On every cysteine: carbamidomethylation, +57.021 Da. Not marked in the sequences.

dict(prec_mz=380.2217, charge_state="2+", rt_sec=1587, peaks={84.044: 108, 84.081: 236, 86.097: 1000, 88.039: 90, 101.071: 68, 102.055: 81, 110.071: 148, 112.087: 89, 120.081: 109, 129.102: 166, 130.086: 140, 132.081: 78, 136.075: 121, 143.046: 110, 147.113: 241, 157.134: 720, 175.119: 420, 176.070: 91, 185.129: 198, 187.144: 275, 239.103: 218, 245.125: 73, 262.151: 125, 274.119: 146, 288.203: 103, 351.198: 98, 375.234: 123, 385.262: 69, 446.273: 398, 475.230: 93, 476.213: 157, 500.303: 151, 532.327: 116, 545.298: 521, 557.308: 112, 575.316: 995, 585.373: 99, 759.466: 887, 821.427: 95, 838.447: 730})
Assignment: ALEAISR (99%)
Calculated monoisotopic mass: 758.4287 Da | Cleavages seen: 5 of 6 | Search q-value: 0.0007 | Protein: Medium-chain acyl-CoA ligase ACSF2, mitochondrial (ACSF2, Q96CM8) | Residues: 341-347 | Measured neutral mass: 758.429 Da | Order taken from the database: A1-L2
Peaks accounted for:
E-H2O immonium	84.044
L/I immonium	86.097
E immonium	102.055
R-NH3 immonium	112.087
a2	157.134
y1	175.119
b2	185.129
y2-NH3	245.125
y2	262.151
y3	375.234
y4	446.273
y5-H2O	557.308
y5	575.316

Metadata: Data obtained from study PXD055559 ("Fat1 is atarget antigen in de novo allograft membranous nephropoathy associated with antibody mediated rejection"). This one is from Homo sapiens. Conditions of this sample: material: kidney allograft glomeruli (laser-microdissected, FFPE). Protease for the digest: trypsin. MS instrument: Q Exactive.